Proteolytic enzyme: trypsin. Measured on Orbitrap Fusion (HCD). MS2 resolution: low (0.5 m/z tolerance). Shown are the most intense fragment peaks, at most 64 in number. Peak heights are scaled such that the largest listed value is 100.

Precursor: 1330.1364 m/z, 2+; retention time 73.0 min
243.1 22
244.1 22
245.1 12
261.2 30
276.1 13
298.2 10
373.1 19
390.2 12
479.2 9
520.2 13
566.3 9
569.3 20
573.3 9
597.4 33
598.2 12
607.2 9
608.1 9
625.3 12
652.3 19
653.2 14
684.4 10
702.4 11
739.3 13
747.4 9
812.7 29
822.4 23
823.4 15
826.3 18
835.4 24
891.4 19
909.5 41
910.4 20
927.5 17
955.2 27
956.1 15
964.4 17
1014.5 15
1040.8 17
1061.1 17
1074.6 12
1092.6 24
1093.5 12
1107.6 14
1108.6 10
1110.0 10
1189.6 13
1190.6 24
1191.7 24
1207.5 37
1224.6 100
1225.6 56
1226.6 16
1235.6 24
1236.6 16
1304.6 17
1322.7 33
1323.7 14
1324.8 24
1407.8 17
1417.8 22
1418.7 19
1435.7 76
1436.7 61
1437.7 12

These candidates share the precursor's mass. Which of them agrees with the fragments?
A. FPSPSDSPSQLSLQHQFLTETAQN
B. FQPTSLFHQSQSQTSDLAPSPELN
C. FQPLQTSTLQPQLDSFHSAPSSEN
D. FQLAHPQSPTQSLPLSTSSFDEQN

Best fit: D

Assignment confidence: 0.99
Matched peaks: 1224.6 y11 | 1435.7 b13 | 1436.7 b13 iso1 | 1225.6 y11 iso1 | 909.5 b8 | 1207.5 y11-NH3 or a11 | 1322.7 b12 | 597.4 b5 | 261.2 y2 | 1235.6 b11 | 822.4 b7 | 1417.8 b13-H2O | 244.1 y2-NH3 | 243.1 y2-H2O | 910.4 b8 iso1 | 569.3 a5 | 373.1 y3-NH3 | 891.4 b8-H2O | 652.3 y5 | 826.3 y7 | 927.5 y8 | 1304.6 b12-H2O | 1236.6 b11 iso1 | 823.4 b7 iso1 | 1014.5 y9 | 1107.6 b10 | 1323.7 b12 iso1 | 739.3 y6 | 276.1 b2 | 390.2 y3 | 598.2 b5 iso1 | 1108.6 b10 iso1